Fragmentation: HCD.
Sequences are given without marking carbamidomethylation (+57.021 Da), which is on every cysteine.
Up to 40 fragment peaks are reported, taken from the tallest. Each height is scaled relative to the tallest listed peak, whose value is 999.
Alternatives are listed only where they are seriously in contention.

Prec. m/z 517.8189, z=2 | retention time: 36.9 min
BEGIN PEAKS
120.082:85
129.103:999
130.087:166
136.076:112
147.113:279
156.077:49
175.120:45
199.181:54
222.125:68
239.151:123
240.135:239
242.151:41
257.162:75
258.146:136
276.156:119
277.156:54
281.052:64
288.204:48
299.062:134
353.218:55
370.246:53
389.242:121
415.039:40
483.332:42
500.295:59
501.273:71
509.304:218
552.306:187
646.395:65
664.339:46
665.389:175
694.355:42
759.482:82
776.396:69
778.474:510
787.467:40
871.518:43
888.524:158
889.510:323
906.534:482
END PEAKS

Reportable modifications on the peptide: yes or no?
No modifications to list.

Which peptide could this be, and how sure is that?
{"KQLLYLEK": 0.99}

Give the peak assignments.
129.103 (y1-18); 778.474 (y6); 906.534 (y7); 889.510 (y7-17); 147.113 (y1); 240.135 (b2-17); 509.304 (p-17(2+)); 552.306 (y4); 665.389 (y5); 130.087 (y1-17); 888.524 (b7); 258.146 (y2-18); 239.151 (b2-18); 389.242 (y3); 276.156 (y2); 136.076 (immonium Y); 759.482 (b6); 257.162 (b2); 646.395 (b5); 353.218 (b3-17); 277.156 (LY internal); 370.246 (b3); 483.332 (b4); 242.151 (QL internal)

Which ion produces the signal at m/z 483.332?
Ion: b4. m/z: 483.332. Corresponds to the first 4 residues (KQLL), charge 1+.

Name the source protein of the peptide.
Protein tyrosine phosphatase type IVA 1 (PTP4A1, Q93096), residues 144 to 151; the same sequence is also encoded elsewhere (other genes: 1).

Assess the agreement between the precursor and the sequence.
m/z (calc) = 517.8159; error = +5.9 ppm.